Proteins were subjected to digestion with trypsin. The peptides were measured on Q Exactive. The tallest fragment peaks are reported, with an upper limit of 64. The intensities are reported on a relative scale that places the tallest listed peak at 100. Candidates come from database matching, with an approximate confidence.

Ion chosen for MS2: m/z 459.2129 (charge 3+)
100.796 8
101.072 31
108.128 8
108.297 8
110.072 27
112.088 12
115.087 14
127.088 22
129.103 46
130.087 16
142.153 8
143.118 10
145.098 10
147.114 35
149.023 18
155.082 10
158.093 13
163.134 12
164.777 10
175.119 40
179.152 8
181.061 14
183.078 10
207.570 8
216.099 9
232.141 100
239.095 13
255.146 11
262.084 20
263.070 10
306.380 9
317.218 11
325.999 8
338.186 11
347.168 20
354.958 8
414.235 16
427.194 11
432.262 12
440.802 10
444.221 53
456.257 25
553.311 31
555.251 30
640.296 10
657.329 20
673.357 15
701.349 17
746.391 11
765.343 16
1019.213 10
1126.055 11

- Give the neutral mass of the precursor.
  1374.617 Da. Working: subtract the proton mass 1.00728 from the m/z, then multiply by 3.

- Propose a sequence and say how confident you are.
    KGDLQDM(ox)QPDGR	near certain, 99%

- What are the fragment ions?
  175.119 is y1, 232.141 is y2, 347.168 is y3, 444.221 is y4, 414.235 is b4, 657.329 is b6, 158.093 is y1-NH3, 427.194 is y4-NH3, 555.251 is y5-NH3, 640.296 is b6-NH3, 101.072 is imm Q, 112.088 is imm R-NH3

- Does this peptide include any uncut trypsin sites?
  n = 1; after K1.

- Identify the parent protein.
  Large ribosomal subunit assembly factor BipA (typA, A0ABR4RCL0), residues 424 to 435.